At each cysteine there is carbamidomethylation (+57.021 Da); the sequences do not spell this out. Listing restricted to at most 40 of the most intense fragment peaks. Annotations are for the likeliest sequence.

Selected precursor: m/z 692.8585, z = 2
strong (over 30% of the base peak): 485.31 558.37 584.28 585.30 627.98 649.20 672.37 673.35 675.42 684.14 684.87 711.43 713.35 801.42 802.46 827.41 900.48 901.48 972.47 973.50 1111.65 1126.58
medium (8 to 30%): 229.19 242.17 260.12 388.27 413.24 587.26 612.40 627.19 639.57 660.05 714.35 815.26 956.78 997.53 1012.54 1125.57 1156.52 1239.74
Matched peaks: 260.12 -> y2, 388.27 -> y3, 558.37 -> y5, 672.37 -> y6, 801.42 -> y7, 900.48 -> y8, 485.31 -> b4, 584.28 -> b5, 713.35 -> b6, 827.41 -> b7, 997.53 -> b9, 1125.57 -> b10, 242.17 -> y2-H2O, 1012.54 -> y9-NH3, 684.14 -> precursor-H2O 2+, 585.30 -> b5 isotope, 673.35 -> y6 isotope, 714.35 -> b6 isotope
Possible sequences:
1. QNLEVENGLQQL: 0.99
Modifications: none | Calculated mass: 1383.6994 Da | Matched intensity: 53% | Protein: Alpha-2-macroglobulin (A2M, Q7SIH1) | Residues the ladder does not order: Q1-E4, G8-L9, Q11-L12

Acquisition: The sample was prepared from Homo sapiens. Recorded for this sample: method: Orbitrap Fusion Lumos, chymotrypsin digest, CID. Proteolysis: chymotrypsin. Fragmentation by CID. Expect fragment mass errors of up to 0.5 m/z.